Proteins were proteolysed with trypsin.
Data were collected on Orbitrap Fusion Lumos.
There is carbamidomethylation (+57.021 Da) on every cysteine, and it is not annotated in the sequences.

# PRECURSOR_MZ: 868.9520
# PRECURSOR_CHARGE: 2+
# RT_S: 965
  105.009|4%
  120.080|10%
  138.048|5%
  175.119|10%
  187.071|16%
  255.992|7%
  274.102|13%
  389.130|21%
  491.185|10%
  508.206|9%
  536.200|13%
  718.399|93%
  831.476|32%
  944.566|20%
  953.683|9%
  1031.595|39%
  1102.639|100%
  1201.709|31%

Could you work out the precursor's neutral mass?
1735.889 Da [(m/z − 1.00728) × 2].

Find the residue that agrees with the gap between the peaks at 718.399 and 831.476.
The separation is 113.077, consistent with leucine or isoleucine (L/I) at residue mass 113.084.

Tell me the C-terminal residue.
Arginine, symbol R.

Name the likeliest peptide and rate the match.
* DASDFVASLLPFGNKR	confident

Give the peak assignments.
Imm-F (120.080), y1 (175.119), b2 (187.071), b3 (274.102), b4 (389.130), a5 (508.206), b5 (536.200), y6 (718.399), y7 (831.476), y8 (944.566), y9 (1031.595), y10 (1102.639), y11 (1201.709)

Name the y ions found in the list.
y1, y6, y7, y8, y9, y10 and y11.

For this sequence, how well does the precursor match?
The theoretical value, m/z 868.9519, yields a relative error of +0.1 ppm.